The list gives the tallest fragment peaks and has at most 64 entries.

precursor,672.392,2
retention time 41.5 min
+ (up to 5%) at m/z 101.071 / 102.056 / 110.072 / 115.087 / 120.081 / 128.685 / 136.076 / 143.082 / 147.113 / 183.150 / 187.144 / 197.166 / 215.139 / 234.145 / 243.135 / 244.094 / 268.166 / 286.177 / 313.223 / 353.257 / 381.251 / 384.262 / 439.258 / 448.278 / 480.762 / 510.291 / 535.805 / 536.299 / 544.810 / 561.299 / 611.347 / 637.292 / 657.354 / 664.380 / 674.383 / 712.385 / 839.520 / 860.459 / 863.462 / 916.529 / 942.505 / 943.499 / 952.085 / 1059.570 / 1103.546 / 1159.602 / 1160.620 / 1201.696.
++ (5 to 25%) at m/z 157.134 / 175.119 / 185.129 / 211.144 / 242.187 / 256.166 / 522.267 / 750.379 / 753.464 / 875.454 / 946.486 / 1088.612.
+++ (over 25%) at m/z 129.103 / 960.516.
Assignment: AALKPILDAFER
Estimated probability: 99%
Also possible: n/a
Mods: none
Molecular formula: C62H102N16O17
Bond coverage: 8 of 11
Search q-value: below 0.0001
Residues whose order the peaks leave open: A9-E11
Fragment ions: 102.056 [Imm-E], 115.087 [a2], 120.081 [Imm-F], 143.082 [b2], 157.134 [int(AL-CO)], 175.119 [y1], 183.150 [int(PI-CO)], 185.129 [int(AL)], 211.144 [int(PI)], 242.187 [int(LK)], 256.166 [b3], 313.223 [int(ALK)], 384.262 [b4], 439.258 [int(PILD)], 480.762 [y8^2], 510.291 [int(PILDA)], 522.267 [y4], 535.805 [y9-H2O^2], 536.299 [y9-NH3^2], 544.810 [y9^2], 637.292 [y5], 750.379 [y6], 863.462 [y7], 942.505 [y8-H2O], 960.516 [y8], 1088.612 [y9], 1201.696 [y10]

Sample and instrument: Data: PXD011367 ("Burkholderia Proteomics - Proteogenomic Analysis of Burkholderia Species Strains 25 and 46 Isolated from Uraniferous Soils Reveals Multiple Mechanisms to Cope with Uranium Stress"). The sample analysed here came from Burkholderia sp. H5.7(2011). Sample details: strain: SRS-46; genome: SAMN08567954; material: cells; treatment: untreated (no uranium); dose: 0 µM uranium; time: 1 day; medium: 4 M medium with 0.04% yeast extract. Proteolysis: trypsin. Acquisition was done on Q Exactive.